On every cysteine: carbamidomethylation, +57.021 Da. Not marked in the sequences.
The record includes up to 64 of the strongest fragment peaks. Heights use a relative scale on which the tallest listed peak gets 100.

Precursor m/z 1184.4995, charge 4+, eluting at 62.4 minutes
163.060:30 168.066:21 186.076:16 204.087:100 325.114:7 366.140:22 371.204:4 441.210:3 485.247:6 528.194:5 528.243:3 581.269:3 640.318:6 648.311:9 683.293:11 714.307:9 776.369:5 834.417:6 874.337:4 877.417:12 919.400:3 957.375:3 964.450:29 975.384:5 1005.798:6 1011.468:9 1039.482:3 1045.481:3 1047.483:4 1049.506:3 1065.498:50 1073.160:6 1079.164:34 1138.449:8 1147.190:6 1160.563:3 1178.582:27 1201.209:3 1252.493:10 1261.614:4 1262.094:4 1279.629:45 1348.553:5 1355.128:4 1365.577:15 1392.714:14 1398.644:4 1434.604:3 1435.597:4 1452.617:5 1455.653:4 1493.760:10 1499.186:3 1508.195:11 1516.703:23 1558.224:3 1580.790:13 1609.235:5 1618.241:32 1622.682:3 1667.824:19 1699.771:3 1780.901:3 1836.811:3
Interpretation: TPQNSADCTYN[Glycan:HexNAc2Hex8]LSSTLTLTSTQYNSHK
Probability: 0.90
Modified residues: an N-glycan of composition HexNAc2Hex8 on N11
Molecular formula: C190H304N38O99S
Calculated mass: 4733.9642 Da
Precursor error: +1.0 ppm
Intensity explained: 83%
Cleavages seen: 20 of 26
Measured neutral mass: 4733.969 Da
Order not shown by the fragments: T1-N4, A6-D7, S25-K27
Marked peaks:
| m/z | ion |
|---|---|
| 371.204 | y3 |
| 485.247 | y4 |
| 648.311 | y5 |
| 776.369 | y6 |
| 877.417 | y7 |
| 964.450 | y8 |
| 1065.498 | y9 |
| 1178.582 | y10 |
| 1279.629 | y11 |
| 640.318 | y11++ |
| 1392.714 | y12 |
| 1493.760 | y13 |
| 1580.790 | y14 |
| 1667.824 | y15 |
| 834.417 | y15++ |
| 1780.901 | y16 |
| 441.210 | b4 |
| 528.243 | b5 |
| 714.307 | b7 |
| 874.337 | b8 |
| 975.384 | b9 |
| 1138.449 | b10 |
| 1252.493 | b11 |
| 1365.577 | b12 |
| 1452.617 | b13 |
| 1047.483 | y9-H2O |
| 1160.563 | y10-H2O |
| 1261.614 | y11-H2O |
| 581.269 | b6-H2O |
| 957.375 | b9-H2O |
| 1348.553 | b12-NH3 |
| 1434.604 | b13-H2O |
| 1622.682 | b15-H2O |
| 1836.811 | b17-H2O |
| 168.066 | oxonium HexNAc-2H2O |
| 186.076 | oxonium HexNAc-H2O |
| 204.087 | oxonium HexNAc |
| 366.140 | oxonium HexHexNAc |
| 528.194 | oxonium Hex2HexNAc |
| 1011.468 | Y0+++ |
| 1079.164 | Y1+++ |
| 1516.703 | Y0++ |
| 1618.241 | Y1++ |
| 1435.597 | b13-H2O M+1 |

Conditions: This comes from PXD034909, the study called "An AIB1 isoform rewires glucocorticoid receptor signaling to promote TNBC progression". The sample material stems from Homo sapiens. The sample: strain: HEK-293T; material: cells; genotype: transient overexpression of murine AIB1 exon 5 skipped isoform (AIB1∆5); time: 24 h after transfection; treatment: pull-down with anti-AIB1 antibody; extract: AIB1 immunoprecipitate. Digestion of the proteins employed trypsin. Recorded with HCD fragmentation (instrument: Orbitrap Fusion Lumos).